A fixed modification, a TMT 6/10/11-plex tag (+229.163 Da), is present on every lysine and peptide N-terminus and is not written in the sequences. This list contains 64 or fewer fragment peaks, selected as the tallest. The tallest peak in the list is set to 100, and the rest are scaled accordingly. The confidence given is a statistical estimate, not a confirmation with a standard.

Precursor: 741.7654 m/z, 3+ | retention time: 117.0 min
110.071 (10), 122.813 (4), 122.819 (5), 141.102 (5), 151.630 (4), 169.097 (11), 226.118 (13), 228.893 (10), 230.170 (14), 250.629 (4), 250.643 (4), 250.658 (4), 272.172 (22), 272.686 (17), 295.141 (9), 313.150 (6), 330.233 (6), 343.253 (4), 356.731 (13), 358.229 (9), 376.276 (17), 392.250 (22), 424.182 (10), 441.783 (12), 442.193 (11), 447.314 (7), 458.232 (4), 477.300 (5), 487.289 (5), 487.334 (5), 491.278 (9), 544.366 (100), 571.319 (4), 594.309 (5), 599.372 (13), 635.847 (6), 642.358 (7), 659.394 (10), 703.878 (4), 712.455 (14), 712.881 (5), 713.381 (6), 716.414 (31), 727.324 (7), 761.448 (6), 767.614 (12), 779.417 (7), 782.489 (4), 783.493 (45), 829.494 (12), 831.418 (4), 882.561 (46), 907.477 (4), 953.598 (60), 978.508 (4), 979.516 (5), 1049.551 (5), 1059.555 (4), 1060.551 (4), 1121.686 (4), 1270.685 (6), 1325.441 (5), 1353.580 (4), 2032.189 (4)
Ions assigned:
376.276 y1
447.314 y2
544.366 y3
272.686 y3++
659.394 y4
716.414 y5
829.494 y6
1270.685 y11
635.847 y11++
343.253 b1
599.372 b3
712.455 b4
783.493 b5
882.561 b6
953.598 b7
1121.686 b9
141.102 int(AP-CO)
169.097 int(AP)
226.118 int(PAG)
313.150 int(PAGS)
442.193 int(PAGSE)
230.170 intact tag
Ranking:
  IQQLAVAPAGSELGDPAK (99%)
Mods: only the fixed ones | Chemical formula: C93[13C]8H169N23[15N]2O30 | Monoisotopic mass: 2222.2676 Da | Backbone bonds with an ion: 13 of 17 | Measured neutral mass: 2222.274 Da

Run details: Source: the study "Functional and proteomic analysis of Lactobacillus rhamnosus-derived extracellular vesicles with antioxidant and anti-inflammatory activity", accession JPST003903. The sample was obtained from Lacticaseibacillus rhamnosus. Sample details: strain: BS-Pro-8 (KCTC 15876BP); material: bacterial vesicles (extracellular vesicles and cell-derived vesicles, pooled); method: TMT 6-plex, nano-LC C18, Orbitrap Exploris 480; tmt channels: extracellular vesicles and cell-derived vesicles. Digestion was done with trypsin. For these spectra the fragmentation method was HCD.